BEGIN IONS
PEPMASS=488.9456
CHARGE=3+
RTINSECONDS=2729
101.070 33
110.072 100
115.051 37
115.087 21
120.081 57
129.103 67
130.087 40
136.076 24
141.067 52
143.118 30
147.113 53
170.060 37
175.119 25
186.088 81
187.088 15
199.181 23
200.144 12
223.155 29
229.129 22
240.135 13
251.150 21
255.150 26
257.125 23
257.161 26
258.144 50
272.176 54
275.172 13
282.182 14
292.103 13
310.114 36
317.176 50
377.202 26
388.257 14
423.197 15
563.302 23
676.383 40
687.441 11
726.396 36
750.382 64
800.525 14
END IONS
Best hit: GGAAVGDHLISVLQK [0.99]
Molecular formula: C64H109N19O20; Calculated mass: 1463.8096 Da; Precursor error: +3.6 ppm; Explained intensity: 47%; Cleavages seen: 8 of 14; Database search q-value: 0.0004; Protein match: Urocanate reductase (TPE_2237, S6A4S0); Location: 258-272; Order not shown by the fragments: V5-H8, I10-V12
Fragment assignments: 147.113 = y1, 275.172 = y2, 388.257 = y3, 687.441 = y6, 800.525 = y7, 115.051 = b2, 186.088 = b3, 257.125 = b4, 129.103 = y1-18, 130.087 = y1-17, 257.161 = y2-18, 258.144 = y2-17, 229.129 = a4, 310.114 = internal GDH, 423.197 = internal GDHL, 101.070 = immonium Q, 110.072 = immonium H

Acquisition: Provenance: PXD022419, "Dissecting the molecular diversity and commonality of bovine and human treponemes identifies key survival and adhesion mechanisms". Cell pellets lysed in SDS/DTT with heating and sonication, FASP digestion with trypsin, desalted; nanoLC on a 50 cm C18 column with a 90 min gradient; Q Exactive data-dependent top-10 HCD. The sample: organism: Treponema pedis; material: cell pellet. enzyme=trypsin. MS/MS acquired on Q Exactive.